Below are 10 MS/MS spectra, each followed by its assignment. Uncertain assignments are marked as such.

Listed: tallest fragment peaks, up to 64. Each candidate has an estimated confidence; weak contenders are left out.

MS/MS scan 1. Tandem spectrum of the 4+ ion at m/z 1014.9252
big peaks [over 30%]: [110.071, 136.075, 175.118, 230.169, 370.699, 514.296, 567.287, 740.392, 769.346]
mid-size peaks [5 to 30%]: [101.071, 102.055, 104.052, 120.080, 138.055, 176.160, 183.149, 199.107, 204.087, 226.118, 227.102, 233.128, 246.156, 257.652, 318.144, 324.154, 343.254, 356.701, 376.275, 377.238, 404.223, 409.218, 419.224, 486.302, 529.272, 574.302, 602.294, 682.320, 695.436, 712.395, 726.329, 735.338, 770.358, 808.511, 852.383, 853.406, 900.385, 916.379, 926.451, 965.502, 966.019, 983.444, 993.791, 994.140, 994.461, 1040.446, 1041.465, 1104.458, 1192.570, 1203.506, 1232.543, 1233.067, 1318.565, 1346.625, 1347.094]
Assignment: [+229.1629]-FHPEPYGLEDDQRS[+79.9663]MGYDDLDYGM[+15.9949]MSDYGTAR (possible) / [+229.1629]-FHPEPYGLEDDQRS[+79.9663]MGYDDLDYGMM[+15.9949]SDYGTAR (unlikely) / [+229.1629]-FHPEPYGLEDDQRSMGYDDLDY[+79.9663]GM[+15.9949]MSDYGTAR (unlikely) / [+229.1629]-FHPEPYGLEDDQRSMGY[+79.9663]DDLDYGM[+15.9949]MSDYGTAR (unlikely)
Peak identities under the best match: {"immonium Q": 101.071, "immonium E": 102.055, "immonium M": 104.052, "immonium H": 110.071, "immonium F": 120.080, "immonium Y": 136.075, "y1": 175.118, "int. PE-28": 199.107, "int. PE": 227.102, "whole tag": 230.169, "y2": 246.156, "b2^2+": 257.652, "int. PYG": 318.144, "int. PEP": 324.154, "b4^2+": 370.699, "b1": 377.238, "y4": 404.223, "b5^2+": 419.224, "a2": 486.302, "b2": 514.296, "b7^2+": 529.272, "y5": 567.287, "y6": 682.320, "a4": 712.395, "b4": 740.392, "y7": 769.346, "y8": 900.385, "y10-64": 1040.446, "y11-64": 1203.506, "b19-98^2+": 1232.543}

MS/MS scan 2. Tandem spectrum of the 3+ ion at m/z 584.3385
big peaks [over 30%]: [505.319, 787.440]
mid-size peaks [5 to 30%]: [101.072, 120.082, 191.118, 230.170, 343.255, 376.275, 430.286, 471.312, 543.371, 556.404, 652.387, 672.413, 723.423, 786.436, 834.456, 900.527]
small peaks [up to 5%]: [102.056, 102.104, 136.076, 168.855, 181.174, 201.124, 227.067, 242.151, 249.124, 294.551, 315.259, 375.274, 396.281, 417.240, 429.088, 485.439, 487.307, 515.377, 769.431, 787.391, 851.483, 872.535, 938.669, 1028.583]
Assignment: [+229.1629]-ISLEDIQAFEK[+229.1629] (confident)
Chemical formula: C74[13C]8H133N15[15N]2O24
Peak identities: {"immonium Q": 101.072, "immonium E": 102.056, "immonium F": 120.082, "int. SL": 201.124, "whole tag": 230.170, "int. IQ": 242.151, "a1": 315.259, "b1": 343.255, "y1": 376.275, "y5-18^2+": 417.240, "b2": 430.286, "y2-18": 487.307, "y2": 505.319, "a3": 515.377, "b3": 543.371, "y3": 652.387, "b4": 672.413, "y4": 723.423, "b5-18": 769.431, "b5": 787.440, "y5-17": 834.456, "y5": 851.483, "a6": 872.535, "b6": 900.527, "b7": 1028.583}

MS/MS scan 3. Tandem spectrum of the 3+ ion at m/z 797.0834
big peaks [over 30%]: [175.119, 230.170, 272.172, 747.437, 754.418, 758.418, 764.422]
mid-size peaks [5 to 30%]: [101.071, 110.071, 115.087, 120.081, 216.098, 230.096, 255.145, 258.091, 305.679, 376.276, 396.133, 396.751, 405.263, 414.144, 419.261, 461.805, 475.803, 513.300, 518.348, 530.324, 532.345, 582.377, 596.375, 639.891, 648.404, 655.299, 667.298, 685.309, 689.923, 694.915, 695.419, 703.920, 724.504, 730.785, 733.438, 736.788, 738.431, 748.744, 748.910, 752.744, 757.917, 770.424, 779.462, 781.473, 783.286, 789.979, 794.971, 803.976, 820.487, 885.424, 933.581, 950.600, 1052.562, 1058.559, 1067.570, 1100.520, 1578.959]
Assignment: [+229.1629]-GSRPPLILQSQSLPC[+57.0215]SS[+79.9663]PR (probable) / [+229.1629]-GSRPPLILQSQSLPC[+57.0215]S[+79.9663]SPR (unlikely)
Chemical formula: C96[13C]4H171N29[15N]O33PS
Peak identities under the best match: {"immonium Q": 101.071, "y1": 175.119, "int. QS": 216.098, "int. PC[+57.0215]-28": 230.096, "whole tag": 230.170, "y2-17": 255.145, "int. PC[+57.0215]": 258.091, "y2": 272.172, "b4-17^2+": 305.679, "b6^2+": 419.261, "b7^2+": 475.803, "b3-17": 513.300, "b3": 530.324, "b8^2+": 532.345, "b9^2+": 596.375, "b10^2+": 639.891, "y6-98": 685.309, "b11-18^2+": 694.915, "b11-18^2+ M+1": 695.419, "b11^2+": 703.920, "b12-18^2+": 738.431, "b12^2+": 747.437, "precursor-98^3+": 764.422, "y6": 783.286, "b13-18^2+": 794.971, "b13^2+": 803.976, "b6-17": 820.487, "y8-98": 885.424, "b7-17": 933.581, "b7": 950.600, "y10-98": 1100.520}

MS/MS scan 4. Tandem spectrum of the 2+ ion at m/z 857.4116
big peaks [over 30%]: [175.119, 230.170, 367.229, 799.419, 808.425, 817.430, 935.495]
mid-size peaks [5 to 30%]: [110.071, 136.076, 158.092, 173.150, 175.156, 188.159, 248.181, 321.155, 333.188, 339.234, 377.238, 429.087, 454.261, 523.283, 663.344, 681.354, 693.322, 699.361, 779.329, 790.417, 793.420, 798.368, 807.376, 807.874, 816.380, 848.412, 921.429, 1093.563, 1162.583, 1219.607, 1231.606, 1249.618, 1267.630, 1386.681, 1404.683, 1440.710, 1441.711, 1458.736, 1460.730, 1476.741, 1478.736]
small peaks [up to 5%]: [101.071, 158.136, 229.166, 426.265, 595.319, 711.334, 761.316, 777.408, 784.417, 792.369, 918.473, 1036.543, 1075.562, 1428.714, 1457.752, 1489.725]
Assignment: [+229.1629]-HSS[+79.9663]GTPGSVGSLYR (confident)
Chemical formula: C67[13C]4H114N20[15N]O26P
Peak identities: {"immonium H": 110.071, "immonium Y": 136.076, "y1-17": 158.092, "y1": 175.119, "whole tag": 230.170, "y2-17": 321.155, "a1": 339.234, "b1": 367.229, "a2": 426.265, "b2": 454.261, "b3-98": 523.283, "y5": 595.319, "b5-98": 681.354, "b5-18": 761.316, "b5": 779.329, "precursor-98^2+": 808.425, "precursor-18^2+": 848.412, "y9-17": 918.473, "y9": 935.495, "y10": 1036.543, "y11-18": 1075.562, "y11": 1093.563, "y12-98": 1162.583, "y13-98": 1249.618}

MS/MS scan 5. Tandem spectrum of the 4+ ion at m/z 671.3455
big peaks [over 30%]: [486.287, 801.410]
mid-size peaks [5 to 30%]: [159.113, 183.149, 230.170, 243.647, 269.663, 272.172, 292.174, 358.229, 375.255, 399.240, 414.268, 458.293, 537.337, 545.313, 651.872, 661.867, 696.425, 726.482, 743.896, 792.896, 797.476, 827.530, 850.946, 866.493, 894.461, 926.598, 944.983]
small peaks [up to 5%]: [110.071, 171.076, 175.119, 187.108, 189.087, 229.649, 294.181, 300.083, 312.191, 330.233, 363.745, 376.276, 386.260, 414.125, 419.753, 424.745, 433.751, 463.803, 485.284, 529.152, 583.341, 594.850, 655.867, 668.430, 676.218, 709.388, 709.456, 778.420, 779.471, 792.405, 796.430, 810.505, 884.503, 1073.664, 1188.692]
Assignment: [+229.1629]-QQPLTSVDS[+79.9663]DNDFVTPK[+229.1629]PR (confident)
Chemical formula: C108[13C]8H187N28[15N]2O40P
Peak identities: {"int. SV-28": 159.113, "int. TS-18": 171.076, "y1": 175.119, "int. SV": 187.108, "int. TS": 189.087, "whole tag": 230.170, "y2": 272.172, "int. PLT-18": 294.181, "int. PLT": 312.191, "a1": 330.233, "b1": 358.229, "y4^2+": 363.745, "y5^2+": 414.268, "a2": 458.293, "y6^2+": 463.803, "b2": 486.287, "y7^2+": 537.337, "b3": 583.341, "y8^2+": 594.850, "y9^2+": 651.872, "a4": 668.430, "b4": 696.425, "y10^2+": 709.388, "y4-17": 709.456, "y4": 726.482, "y11-98^2+": 743.896, "b5": 797.476, "y12-98^2+": 801.410, "y5-17": 810.505, "y5": 827.530, "y13-98^2+": 850.946, "b6-18": 866.493, "b6": 884.503, "y14-98^2+": 894.461, "y6": 926.598, "y15-98^2+": 944.983, "y7": 1073.664, "y8": 1188.692}

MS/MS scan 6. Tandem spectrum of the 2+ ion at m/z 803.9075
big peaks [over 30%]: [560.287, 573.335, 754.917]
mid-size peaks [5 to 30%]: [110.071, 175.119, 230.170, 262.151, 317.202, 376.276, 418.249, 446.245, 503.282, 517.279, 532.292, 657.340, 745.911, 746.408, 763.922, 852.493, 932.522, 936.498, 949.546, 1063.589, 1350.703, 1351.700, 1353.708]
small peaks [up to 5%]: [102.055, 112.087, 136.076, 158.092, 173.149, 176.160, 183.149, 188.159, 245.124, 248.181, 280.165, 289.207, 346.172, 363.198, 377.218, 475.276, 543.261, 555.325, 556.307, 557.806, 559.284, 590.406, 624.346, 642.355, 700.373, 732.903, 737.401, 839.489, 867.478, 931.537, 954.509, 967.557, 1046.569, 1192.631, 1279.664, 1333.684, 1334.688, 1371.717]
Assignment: [+229.1629]-SENPPLS[+79.9663]PLTSR (confident)
Chemical formula: C63[13C]4H113N17[15N]O25P
Peak identities: {"immonium E": 102.055, "immonium R-17": 112.087, "y1-17": 158.092, "y1": 175.119, "whole tag": 230.170, "y2-17": 245.124, "y2": 262.151, "a1": 289.207, "b1": 317.202, "y3-17": 346.172, "y3": 363.198, "a2": 418.249, "b2": 446.245, "y9-98^2+": 475.276, "a3": 532.292, "b3-17": 543.261, "y5-18": 555.325, "y5-17": 556.307, "b3": 560.287, "y5": 573.335, "y6-98": 642.355, "b4": 657.340, "precursor-98^2+": 754.917, "y8-98": 852.493, "b6": 867.478, "b7-98": 936.498, "y9-98": 949.546, "y10-98": 1063.589, "y11-98": 1192.631}

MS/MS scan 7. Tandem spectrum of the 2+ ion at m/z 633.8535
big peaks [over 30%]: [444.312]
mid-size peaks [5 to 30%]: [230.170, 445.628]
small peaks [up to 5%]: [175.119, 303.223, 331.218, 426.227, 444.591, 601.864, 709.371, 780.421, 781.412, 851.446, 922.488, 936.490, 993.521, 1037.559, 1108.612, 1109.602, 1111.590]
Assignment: [+229.1629]-TTYGGAAAAVR (probable)
Chemical formula: C52[13C]4H92N15[15N]O17
Peak identities: {"y1": 175.119, "whole tag": 230.170, "a1": 303.223, "b1": 331.218, "b5": 709.371, "b7": 851.446, "b8": 922.488, "y10": 936.490, "b9": 993.521}

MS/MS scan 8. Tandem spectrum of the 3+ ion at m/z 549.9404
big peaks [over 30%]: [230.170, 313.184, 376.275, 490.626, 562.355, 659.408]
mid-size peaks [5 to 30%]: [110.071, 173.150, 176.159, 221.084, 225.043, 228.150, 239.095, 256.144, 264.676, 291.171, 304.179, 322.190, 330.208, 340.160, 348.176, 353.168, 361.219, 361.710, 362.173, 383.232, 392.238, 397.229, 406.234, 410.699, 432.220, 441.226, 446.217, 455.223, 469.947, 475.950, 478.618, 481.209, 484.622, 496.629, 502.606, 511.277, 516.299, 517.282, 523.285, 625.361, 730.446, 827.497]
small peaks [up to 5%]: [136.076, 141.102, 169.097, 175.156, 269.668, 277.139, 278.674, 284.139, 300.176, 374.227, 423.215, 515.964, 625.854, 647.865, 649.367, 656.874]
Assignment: [+229.1629]-S[+79.9663]RTS[+79.9663]PAPWK[+229.1629] (probable)
Chemical formula: C62[13C]8H114N16[15N]2O23P2
Peak identities: {"b2-98^2+": 228.150, "whole tag": 230.170, "b2^2+": 277.139, "b3-98^2+": 278.674, "y3^2+": 330.208, "b4-98^2+": 362.173, "y1": 376.275, "b5-98^2+": 410.699, "b6-98^2+": 446.217, "precursor-98^3+": 517.282, "y2": 562.355, "y3": 659.408, "y4": 730.446, "y5": 827.497}

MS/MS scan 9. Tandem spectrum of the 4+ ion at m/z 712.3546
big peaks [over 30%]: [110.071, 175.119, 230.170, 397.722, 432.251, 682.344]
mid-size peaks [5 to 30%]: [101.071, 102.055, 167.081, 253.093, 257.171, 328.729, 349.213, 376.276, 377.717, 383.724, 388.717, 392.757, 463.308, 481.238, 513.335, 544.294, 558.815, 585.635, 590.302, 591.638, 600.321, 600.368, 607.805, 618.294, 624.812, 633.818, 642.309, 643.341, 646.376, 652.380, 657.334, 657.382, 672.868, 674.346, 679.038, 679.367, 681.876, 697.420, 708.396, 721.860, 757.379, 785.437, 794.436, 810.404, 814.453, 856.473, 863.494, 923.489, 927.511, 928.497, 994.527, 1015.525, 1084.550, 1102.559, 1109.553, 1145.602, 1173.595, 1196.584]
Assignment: [+229.1629]-K[+229.1629]S[+79.9663]TAAC[+57.0215]GVEAHSDAIQPC[+57.0215]HIR (confident)
Chemical formula: C110[13C]8H195N34[15N]2O39PS2
Peak identities: {"immonium Q": 101.071, "immonium E": 102.055, "immonium H": 110.071, "y1": 175.119, "whole tag": 230.170, "b2-98^2+": 328.729, "b2^2+": 377.717, "b7-98^2+": 558.815, "b7^2+": 607.805, "b13^3+": 618.294, "b8^2+": 657.334, "b9-98^2+": 672.868, "y5": 682.344, "b10-98^2+": 708.396, "b9^2+": 721.860, "b10^2+": 757.379, "y6": 810.404, "y7": 923.489, "y8": 994.527, "y9": 1109.553, "y10": 1196.584}

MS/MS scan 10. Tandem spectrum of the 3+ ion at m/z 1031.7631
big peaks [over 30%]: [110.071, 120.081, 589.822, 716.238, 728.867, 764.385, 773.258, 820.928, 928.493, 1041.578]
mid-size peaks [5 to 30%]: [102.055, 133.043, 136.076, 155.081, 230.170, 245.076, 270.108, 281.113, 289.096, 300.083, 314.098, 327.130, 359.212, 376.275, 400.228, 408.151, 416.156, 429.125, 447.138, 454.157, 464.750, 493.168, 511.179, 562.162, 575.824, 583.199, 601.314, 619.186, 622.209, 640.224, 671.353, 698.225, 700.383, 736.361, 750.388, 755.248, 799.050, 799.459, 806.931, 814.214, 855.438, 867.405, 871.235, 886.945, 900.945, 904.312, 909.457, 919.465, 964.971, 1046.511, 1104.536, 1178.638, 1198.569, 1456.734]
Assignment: [+229.1629]-ENQVVELHYDAIC[+57.0215]QYMGPGDS[+79.9663]DED (confident)
Chemical formula: C124[13C]4H191N31[15N]O51PS2
Peak identities: {"immonium E": 102.055, "immonium H": 110.071, "immonium C(cam)": 133.043, "immonium Y": 136.076, "int. GP": 155.081, "whole tag": 230.170, "y2-18": 245.076, "int. PGD": 270.108, "int. C[+57.0215]Q": 289.096, "int. GPGD": 327.130, "b1": 359.212, "int. HYD": 416.156, "y4-98": 447.138, "y5-98": 562.162, "int. C[+57.0215]QYM": 583.199, "b8^2+": 589.822, "b3": 601.314, "y6-98": 619.186, "b9^2+": 671.353, "b4": 700.383, "y7-98": 716.238, "b10^2+": 728.867, "b11^2+": 764.385, "y8-98": 773.258, "y7": 814.214, "b12^2+": 820.928, "y8": 871.235, "b13^2+": 900.945, "b6": 928.493, "b14^2+": 964.971, "b7": 1041.578, "b15^2+": 1046.511, "b8": 1178.638, "b10": 1456.734}

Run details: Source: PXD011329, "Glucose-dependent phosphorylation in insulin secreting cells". Sample: Rattus norvegicus. The proteins were cleaved with trypsin. The experiment used LTQ Orbitrap Elite as its mass spectrometer.